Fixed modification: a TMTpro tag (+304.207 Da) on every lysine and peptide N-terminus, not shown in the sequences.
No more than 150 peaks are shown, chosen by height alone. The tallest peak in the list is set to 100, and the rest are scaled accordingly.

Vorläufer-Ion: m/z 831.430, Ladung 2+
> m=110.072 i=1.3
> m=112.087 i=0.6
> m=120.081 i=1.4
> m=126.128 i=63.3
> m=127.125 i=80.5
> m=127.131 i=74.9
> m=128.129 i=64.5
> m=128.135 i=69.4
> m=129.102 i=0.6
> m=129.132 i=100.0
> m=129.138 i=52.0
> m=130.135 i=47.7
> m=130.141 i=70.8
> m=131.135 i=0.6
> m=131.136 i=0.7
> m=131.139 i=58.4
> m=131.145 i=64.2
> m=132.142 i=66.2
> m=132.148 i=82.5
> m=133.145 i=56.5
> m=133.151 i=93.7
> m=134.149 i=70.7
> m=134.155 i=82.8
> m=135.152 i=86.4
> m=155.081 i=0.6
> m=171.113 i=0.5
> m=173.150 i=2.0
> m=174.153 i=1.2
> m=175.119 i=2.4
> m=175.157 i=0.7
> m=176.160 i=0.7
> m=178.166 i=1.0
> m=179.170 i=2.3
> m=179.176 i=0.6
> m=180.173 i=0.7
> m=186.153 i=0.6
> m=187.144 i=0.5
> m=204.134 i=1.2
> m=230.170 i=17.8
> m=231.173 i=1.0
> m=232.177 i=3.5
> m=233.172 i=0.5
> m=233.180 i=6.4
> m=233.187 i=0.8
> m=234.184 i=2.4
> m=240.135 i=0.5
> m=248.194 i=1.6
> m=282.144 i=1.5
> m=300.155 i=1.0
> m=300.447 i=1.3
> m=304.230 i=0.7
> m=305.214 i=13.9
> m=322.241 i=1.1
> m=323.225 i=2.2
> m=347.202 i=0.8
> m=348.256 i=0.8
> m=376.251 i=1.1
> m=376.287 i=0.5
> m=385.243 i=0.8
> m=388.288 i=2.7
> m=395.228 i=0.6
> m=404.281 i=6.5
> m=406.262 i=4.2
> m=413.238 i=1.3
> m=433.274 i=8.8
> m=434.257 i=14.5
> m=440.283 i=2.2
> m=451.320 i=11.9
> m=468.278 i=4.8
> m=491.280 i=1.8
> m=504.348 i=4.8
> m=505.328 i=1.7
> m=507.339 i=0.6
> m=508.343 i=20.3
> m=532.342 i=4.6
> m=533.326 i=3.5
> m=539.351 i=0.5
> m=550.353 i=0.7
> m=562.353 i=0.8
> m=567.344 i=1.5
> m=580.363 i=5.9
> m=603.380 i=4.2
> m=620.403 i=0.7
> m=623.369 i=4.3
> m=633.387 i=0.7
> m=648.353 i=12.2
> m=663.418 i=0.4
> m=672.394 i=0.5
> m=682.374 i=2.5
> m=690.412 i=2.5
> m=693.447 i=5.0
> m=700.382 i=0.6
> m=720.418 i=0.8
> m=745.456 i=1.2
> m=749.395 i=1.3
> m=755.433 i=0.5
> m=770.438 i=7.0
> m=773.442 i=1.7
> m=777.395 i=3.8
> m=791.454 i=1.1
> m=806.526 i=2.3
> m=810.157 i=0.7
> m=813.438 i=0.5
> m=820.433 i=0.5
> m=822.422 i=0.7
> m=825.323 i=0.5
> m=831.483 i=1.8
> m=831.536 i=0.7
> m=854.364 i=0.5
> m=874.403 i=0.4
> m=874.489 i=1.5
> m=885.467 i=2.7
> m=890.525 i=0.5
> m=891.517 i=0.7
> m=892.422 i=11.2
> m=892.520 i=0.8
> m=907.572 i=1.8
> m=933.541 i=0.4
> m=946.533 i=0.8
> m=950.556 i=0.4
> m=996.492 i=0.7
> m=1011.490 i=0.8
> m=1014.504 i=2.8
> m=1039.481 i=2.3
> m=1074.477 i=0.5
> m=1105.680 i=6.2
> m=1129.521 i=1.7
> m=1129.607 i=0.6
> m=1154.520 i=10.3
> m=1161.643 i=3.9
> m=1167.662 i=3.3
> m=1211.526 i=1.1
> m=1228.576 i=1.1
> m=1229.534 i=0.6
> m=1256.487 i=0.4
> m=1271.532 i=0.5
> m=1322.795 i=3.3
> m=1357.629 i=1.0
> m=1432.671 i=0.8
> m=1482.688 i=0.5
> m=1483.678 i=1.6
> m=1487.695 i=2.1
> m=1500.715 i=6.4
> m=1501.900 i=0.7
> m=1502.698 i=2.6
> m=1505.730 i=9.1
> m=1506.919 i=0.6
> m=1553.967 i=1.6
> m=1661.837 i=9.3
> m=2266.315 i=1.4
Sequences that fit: {"EVDEDFDGK": "secure"}
Calculated monoisotopic mass: 1660.8441 Da
Matched intensity: 87%
Protein match: EF-hand domain-containing protein D1 (EFHD1, Q9BUP0)
Neutral mass: 1660.845 Da
Order not shown by the fragments: none
Interpreted peaks: F immonium at 120.081, reporter at 126.128, reporter at 127.125, reporter at 127.131, reporter at 128.129, reporter at 128.135, reporter at 129.132, reporter at 129.138, reporter at 130.135, reporter at 130.141, reporter at 131.135, reporter at 131.136, reporter at 131.139, reporter at 131.145, reporter at 132.142, reporter at 132.148, reporter at 133.145, reporter at 133.151, reporter at 134.149, reporter at 134.155, reporter at 135.152, cleaved tag at 305.214, a1 at 406.262, b1 at 434.257, y1 at 451.320, a2 at 505.328, y2 at 508.343, b2 at 533.326, y3 at 623.369, b3 at 648.353, y4 at 770.438, b4 at 777.395, p-18^2+ at 822.422, y5 at 885.467, b5 at 892.422, y6-18 at 996.492, y6 at 1014.504, b7 at 1154.520

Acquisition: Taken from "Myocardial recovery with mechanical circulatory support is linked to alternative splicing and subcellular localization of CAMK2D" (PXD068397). The sample analysed here came from Homo sapiens. Digestion of the proteins employed trypsin. The experiment used Q Exactive HF-X as its mass spectrometer. Fragments with a clear isotope pattern were recalculated as singly charged ions.